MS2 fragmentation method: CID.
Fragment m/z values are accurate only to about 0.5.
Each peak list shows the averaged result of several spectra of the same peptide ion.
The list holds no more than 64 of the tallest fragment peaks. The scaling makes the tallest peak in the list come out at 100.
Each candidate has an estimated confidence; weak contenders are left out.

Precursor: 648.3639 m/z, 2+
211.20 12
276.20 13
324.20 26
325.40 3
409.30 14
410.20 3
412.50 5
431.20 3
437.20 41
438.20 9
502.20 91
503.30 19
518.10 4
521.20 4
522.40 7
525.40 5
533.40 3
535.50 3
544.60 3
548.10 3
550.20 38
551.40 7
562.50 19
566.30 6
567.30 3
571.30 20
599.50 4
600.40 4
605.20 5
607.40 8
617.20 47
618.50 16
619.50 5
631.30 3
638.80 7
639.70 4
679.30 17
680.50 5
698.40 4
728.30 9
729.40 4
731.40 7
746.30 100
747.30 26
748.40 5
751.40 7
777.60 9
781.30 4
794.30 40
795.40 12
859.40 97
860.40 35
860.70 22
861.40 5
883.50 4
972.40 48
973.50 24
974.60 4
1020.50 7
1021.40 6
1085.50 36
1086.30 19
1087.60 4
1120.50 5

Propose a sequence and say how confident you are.
1. PLLLIEDPETR (prob. 0.99)

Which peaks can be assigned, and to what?
b2 211.20, y2 276.20, b3 324.20, a4 409.30, b4 437.20, b4 13C 438.20, y4 502.20, y4 13C 503.30, a5 522.40, b5 550.20, y5 617.20, b6 679.30, y6-H2O 728.30, y6-H2O 13C 729.40, y6 746.30, y6 13C 747.30, b7 794.30, b7 13C 795.40, y7 859.40, y7 13C 860.40, y8 972.40, y8 13C 973.50, b9 1020.50, y9 1085.50, y9 13C 1086.30